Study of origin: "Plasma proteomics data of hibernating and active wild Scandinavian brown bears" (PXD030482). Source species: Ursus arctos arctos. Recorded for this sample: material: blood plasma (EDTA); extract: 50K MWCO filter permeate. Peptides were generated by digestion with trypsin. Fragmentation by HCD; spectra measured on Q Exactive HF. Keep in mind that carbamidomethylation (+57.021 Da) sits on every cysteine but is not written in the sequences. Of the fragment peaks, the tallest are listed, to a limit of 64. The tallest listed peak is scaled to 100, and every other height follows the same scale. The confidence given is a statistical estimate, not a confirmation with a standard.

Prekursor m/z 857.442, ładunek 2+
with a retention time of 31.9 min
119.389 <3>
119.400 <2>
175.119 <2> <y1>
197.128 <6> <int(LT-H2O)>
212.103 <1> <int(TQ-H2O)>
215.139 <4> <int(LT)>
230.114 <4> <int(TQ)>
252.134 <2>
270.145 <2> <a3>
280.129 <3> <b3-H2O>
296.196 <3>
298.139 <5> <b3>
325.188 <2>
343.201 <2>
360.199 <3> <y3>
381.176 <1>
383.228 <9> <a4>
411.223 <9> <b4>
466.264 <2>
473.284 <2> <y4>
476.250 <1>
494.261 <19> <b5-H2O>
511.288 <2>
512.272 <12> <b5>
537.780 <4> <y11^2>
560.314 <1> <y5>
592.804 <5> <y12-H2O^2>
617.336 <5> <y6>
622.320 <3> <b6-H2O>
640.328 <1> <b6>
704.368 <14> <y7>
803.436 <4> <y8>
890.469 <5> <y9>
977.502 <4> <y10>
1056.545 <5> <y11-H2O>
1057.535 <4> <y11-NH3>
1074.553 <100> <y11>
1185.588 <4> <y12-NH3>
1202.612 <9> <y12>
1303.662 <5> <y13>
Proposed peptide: [-17.0265]-QSVLTQPSSVSGSLGQR 99%
Modified residues: cyclisation to pyroglutamate on the N-terminus | Formula: C71H120N22O27 | Theoretical neutral mass: 1712.8693 Da | Explained intensity: 93% | Backbone bonds with an ion: 13 of 16 | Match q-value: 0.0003 | Source protein: Ig-like domain-containing protein (A0A452RJL6) | Position in protein: 1-17 | Order not fixed by the main ion series: Q1-V3, G15-Q16